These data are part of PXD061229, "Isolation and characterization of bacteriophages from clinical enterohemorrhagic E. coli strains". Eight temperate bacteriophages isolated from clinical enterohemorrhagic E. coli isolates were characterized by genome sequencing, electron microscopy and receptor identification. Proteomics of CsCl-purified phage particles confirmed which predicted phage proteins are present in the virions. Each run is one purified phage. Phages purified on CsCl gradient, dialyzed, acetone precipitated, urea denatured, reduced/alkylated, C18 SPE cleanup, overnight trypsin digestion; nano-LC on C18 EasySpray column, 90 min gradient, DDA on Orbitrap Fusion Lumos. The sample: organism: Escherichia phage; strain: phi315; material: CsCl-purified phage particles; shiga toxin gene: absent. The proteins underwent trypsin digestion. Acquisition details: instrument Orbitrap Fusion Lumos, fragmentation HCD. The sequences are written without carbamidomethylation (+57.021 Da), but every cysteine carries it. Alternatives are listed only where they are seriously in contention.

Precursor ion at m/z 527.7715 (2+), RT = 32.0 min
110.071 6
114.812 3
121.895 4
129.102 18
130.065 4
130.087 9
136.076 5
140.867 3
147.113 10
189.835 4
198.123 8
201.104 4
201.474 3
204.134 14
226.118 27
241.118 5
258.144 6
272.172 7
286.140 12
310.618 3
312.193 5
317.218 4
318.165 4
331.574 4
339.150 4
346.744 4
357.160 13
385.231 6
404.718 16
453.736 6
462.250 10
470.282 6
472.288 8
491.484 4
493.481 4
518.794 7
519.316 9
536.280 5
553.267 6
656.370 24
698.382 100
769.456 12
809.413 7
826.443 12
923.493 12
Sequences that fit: {"MPQPESLPR": "99%"}
PTMs: none; Formula: C45H75N13O14S; Monoisotopic mass: 1053.5277 Da; Precursor error: +0.7 ppm; Share of listed intensity explained: 53%; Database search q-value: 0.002; Residues the ladder does not order: P4-E5, S6-L7, P8-R9
What each peak is: y2 at 272.172 | y4 at 472.288 | y6 at 698.382 | y7 at 826.443 | y8 at 923.493 | y8(2+) at 462.250 | b3 at 357.160 | y7-NH3 at 809.413 | y7-H2O(2+) at 404.718 | y8-NH3(2+) at 453.736 | b3-H2O at 339.150 | a2 at 201.104 | int PQ-CO at 198.123 | int PQ at 226.118